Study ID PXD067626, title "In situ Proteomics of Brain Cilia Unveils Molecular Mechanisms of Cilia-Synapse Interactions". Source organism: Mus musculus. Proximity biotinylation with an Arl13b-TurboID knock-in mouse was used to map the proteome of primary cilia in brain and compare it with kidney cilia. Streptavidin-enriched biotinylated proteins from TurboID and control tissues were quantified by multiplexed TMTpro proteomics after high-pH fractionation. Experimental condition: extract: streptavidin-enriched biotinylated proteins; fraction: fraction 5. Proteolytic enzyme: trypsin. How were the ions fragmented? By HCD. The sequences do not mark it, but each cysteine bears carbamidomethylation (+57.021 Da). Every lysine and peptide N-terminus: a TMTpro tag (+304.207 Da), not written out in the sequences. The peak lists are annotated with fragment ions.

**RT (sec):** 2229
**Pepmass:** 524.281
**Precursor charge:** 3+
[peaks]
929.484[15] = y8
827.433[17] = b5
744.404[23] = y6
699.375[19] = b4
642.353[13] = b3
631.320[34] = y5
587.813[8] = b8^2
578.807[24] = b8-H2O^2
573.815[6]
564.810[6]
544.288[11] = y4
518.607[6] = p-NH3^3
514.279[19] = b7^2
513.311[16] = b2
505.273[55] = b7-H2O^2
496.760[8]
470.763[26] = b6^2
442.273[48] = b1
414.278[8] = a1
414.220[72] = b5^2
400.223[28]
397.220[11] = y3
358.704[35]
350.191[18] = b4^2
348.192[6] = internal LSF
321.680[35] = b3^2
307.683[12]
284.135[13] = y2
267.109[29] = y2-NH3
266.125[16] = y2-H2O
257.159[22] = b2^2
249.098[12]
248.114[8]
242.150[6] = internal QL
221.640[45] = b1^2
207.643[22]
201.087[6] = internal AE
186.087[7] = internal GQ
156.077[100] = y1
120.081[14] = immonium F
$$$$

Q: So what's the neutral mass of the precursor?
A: By the relation M = (m/z − 1.00728) × 3, M is 1569.821 Da.

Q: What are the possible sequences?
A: HAEGQLSFIQH (99%)

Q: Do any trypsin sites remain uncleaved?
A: It has none.

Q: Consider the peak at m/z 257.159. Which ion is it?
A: m/z 257.159 corresponds to b2^2, i.e. the first 2 residues (HA), charge 2+.